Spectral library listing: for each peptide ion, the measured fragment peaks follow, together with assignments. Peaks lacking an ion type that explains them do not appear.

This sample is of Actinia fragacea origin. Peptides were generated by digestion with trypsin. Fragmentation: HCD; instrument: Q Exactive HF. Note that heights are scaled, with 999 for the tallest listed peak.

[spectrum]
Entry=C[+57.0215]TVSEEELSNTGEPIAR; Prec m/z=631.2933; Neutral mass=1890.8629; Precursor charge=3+
944.475  387 (y9)
927.455  337 (y9-NH3)
926.466  211 (y9-H2O)
857.444  410 (y8)
840.424  174 (y8-NH3)
839.435  123 (y8-H2O)
835.308  269 (b7)
817.299  134 (b7-H2O)
743.401  372 (y7)
706.269  149 (b6)
642.354  999 (y6)
585.332  124 (y5)
475.164  119 (int(SEEE))
456.291  994 (y4)
439.265  107 (y4-NH3)
361.152  169 (b3)
346.123  102 (int(SEE))
343.142  277 (b3-H2O)
262.084  255 (b2)
259.091  161 (int(EE))
246.155  134 (y2)
244.074  257 (b2-H2O)
234.090  174 (a2)
228.649  195 (y4^2+)
217.081  122 (int(SE))
202.082  101 (int(SN))
201.123  141 (int(TV))
175.118  197 (y1)
133.043  155 (a1)
102.055  347 (E immonium)
Posterior probability: 0.99

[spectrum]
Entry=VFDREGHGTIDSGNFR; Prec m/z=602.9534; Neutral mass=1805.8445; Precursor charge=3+
966.458  400 (y9)
909.438  231 (y8)
854.892  369 (y15^2+ iso1)
854.391  308 (y15^2+)
841.391  196 (b7)
808.390  365 (y7)
780.857  262 (y14^2+)
704.331  251 (b6)
695.307  999 (y6)
614.287  140 (b11^2+)
596.949  505 (precursor-H2O^3+)
580.281  794 (y5)
500.233  486 (b9^2+)
493.250  156 (y4)
491.228  316 (b9-H2O^2+)
449.710  433 (b8^2+)
421.199  373 (b7^2+)
219.148  221 (a2)
215.138  156 (int(TI))
175.118  394 (y1)
120.080  309 (F immonium)
110.071  358 (H immonium)
Posterior probability: 0.99

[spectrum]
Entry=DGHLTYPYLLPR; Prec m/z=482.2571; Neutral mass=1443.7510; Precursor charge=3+
947.417  55 (b8)
758.451  167 (y6)
687.305  374 (b6)
669.295  444 (b6-H2O)
661.399  491 (y5)
659.311  70 (a6)
524.244  230 (b5)
506.233  263 (b5-H2O)
498.337  999 (y4)
423.197  128 (b4)
395.204  46 (a4)
392.682  52 (b7^2+)
385.254  416 (y3)
379.728  80 (y6^2+)
310.113  205 (b3)
272.170  360 (y2)
261.122  71 (int(YP))
255.144  293 (y2-NH3)
233.127  207 (int(YP-CO))
175.118  211 (y1)
136.075  529 (Y immonium)
110.071  81 (H immonium)
Posterior probability: 0.99

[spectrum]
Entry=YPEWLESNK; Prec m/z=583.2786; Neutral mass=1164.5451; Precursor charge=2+
1002.485  196 (y8)
905.430  289 (y7)
776.389  373 (y6)
590.311  186 (y5)
501.746  365 (y8^2+)
477.227  140 (y4)
413.181  84 (int(PEW))
348.186  187 (y3)
261.122  100 (b2)
233.127  155 (a2)
227.102  270 (int(PE))
199.107  178 (int(PE-CO))
147.112  253 (y1)
136.075  999 (Y immonium)
130.086  107 (y1-NH3)
129.102  750 (y1-H2O)
102.055  120 (E immonium)
Posterior probability: 0.99